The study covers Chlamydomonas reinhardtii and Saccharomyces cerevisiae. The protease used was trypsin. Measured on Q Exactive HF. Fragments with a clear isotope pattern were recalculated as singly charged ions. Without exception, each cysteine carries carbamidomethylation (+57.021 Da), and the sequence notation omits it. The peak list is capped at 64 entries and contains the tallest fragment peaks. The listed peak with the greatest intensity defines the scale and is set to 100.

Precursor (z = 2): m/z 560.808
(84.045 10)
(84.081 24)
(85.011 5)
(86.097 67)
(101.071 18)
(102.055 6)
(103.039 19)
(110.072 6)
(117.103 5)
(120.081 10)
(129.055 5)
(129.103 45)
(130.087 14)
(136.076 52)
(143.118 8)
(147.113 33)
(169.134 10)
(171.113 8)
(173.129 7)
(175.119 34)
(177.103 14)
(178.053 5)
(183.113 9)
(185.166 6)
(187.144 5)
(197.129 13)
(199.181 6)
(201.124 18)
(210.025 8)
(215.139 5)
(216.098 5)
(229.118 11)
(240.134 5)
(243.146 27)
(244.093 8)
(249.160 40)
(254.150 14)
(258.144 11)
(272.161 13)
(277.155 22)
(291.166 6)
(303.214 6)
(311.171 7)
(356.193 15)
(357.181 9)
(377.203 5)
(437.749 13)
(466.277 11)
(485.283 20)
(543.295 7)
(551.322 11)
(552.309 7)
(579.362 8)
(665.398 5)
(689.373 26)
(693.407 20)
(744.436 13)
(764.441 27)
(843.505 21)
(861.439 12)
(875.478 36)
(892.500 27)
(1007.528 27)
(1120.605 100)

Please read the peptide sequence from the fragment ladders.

From precursor m/z 560.808 and charge 2+, the neutral mass comes to 1119.601 Da.

From the C-terminus, the y series, with water plus one proton (19.018) as its origin:
y1 175.119: +156.101 = R
y2 303.214: +128.095 = K
y3 466.277: +163.063 = Y
y4 579.362: +113.085 = L/I
y5 693.407: +114.045 = N
y6 764.441: +71.034 = A
y7 892.500: +128.059 = Q
y8 1007.528: +115.028 = D
From the final y ion to the full peptide (MH+): 113.08 = L/I

b fragments, read from the N-terminus, starting with one proton (1.007):
b2 229.118: +228.111 = a gap that may be D + L/I, or E + V, or M + P (this step gives no order)
b3 357.181: +128.063 = Q

The peptide in the match is LDQANLYKR, at 1119.604 Da by calculation. The ladders do not distinguish L from I.

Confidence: 99%
Peak annotations: 84.045 imm. Q-17; 84.081 imm. K-17; 86.097 imm. L/I; 101.071 imm. Q; 136.076 imm. Y; 175.119 y1; 201.124 a2; 229.118 b2; 303.214 y2; 357.181 b3; 466.277 y3; 579.362 y4; 693.407 y5; 764.441 y6; 875.478 y7-17; 892.500 y7; 1007.528 y8; 1120.605 prec